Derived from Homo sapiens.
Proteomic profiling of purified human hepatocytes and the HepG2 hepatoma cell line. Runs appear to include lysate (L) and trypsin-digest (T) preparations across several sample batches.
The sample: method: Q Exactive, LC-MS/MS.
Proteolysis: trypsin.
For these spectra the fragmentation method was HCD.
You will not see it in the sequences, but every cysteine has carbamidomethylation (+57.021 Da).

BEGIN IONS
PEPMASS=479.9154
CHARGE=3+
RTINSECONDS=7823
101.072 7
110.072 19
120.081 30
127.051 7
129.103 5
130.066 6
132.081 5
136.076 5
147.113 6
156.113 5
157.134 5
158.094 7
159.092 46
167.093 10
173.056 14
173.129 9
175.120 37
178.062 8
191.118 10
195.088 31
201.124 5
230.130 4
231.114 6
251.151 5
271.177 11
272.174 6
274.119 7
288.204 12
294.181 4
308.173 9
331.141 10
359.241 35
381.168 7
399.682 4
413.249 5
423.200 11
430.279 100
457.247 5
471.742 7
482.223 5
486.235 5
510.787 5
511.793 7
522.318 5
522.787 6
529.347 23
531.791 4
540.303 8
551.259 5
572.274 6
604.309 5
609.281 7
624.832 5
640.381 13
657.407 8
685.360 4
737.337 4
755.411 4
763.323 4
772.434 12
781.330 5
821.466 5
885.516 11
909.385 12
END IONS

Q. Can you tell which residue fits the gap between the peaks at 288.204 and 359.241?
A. Gap: 71.037 | Match: alanine (A) | Residue mass: 71.037

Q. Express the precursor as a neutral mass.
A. 1436.724 Da, obtained as 3 × (m/z − 1.00728).

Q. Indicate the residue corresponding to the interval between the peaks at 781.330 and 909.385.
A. The gap is 128.055, which matches glutamine (Q), residue mass 128.059.

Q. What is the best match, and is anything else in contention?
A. GN[Deamidated]WGHLDQVAALR
Probability correct: 99%

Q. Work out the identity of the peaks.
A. 175.120 y1, 288.204 y2, 359.241 y3, 430.279 y4, 529.347 y5, 657.407 y6, 772.434 y7, 885.516 y8, 511.793 y9²⁺, 540.303 y10²⁺, 173.056 b2, 781.330 b7, 909.385 b8, 158.094 y1-NH3, 271.177 y2-NH3, 413.249 y4-NH3, 640.381 y6-NH3, 755.411 y7-NH3, 531.791 y10-NH3²⁺, 624.832 y11-NH3²⁺, 763.323 b7-H2O, 331.141 a3, 167.093 internal GH-CO, 195.088 internal GH, 251.151 internal HL, 308.173 internal GHL, 381.168 internal WGH, 423.200 internal GHLD, 101.072 imm. Q, 110.072 imm. H, 159.092 imm. W